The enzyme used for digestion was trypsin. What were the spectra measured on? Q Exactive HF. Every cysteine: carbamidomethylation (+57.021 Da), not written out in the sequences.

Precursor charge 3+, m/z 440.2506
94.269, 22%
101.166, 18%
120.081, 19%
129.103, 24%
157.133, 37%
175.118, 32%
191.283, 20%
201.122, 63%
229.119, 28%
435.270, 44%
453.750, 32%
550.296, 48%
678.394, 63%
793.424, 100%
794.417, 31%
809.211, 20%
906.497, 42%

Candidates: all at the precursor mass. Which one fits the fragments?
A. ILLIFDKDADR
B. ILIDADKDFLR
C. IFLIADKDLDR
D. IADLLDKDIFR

The peptide is IADLLDKDIFR (D). Matching the b and y ions to the spectrum gives 1 for A, 5 for B, 1 for C and 7 for D.

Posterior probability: 0.99
Assignments: 120.081 [imm F], 157.133 [a2], 175.118 [y1], 201.122 [internal DL-CO], 229.119 [internal DL], 435.270 [y3], 453.750 [y7^2+], 550.296 [y4], 678.394 [y5], 793.424 [y6], 906.497 [y7]